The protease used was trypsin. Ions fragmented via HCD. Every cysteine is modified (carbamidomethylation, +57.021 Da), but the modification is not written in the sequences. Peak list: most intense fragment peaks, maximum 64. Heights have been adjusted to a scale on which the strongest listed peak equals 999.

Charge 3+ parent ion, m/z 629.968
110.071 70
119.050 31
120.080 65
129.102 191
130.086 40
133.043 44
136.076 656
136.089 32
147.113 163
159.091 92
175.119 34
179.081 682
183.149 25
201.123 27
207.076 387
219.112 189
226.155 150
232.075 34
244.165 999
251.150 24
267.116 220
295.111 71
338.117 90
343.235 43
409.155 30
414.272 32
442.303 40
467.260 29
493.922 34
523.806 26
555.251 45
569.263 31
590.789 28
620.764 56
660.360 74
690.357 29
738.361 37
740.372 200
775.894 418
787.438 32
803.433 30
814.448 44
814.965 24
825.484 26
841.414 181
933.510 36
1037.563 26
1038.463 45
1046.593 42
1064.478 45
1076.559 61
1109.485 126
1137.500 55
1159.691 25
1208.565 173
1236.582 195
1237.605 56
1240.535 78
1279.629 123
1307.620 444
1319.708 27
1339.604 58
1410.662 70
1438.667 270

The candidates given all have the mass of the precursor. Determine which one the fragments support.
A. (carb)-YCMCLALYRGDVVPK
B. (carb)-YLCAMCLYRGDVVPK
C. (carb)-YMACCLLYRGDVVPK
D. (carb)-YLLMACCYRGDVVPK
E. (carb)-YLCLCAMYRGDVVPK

C
In terms of matched b and y ions, the counts are 10 for A, 10 for B, 17 for C, 8 for D and 8 for E.

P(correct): 90%
Identified fragments: y1 (147.113), y2 (244.165), y3 (343.235), y4 (442.303), y8 (933.510), y8++ (467.260), y9 (1046.593), y9++ (523.806), y10 (1159.691), y11 (1319.708), y11++ (660.360), y12++ (740.372), y12+++ (493.922), y13++ (775.894), y14++ (841.414), b1 (207.076), b2 (338.117), b3 (409.155), y1-H2O (129.102), y1-NH3 (130.086), y2-H2O (226.155), a1 (179.081), int(AC) (232.075), Imm-C(cam) (133.043), Imm-Y (136.076)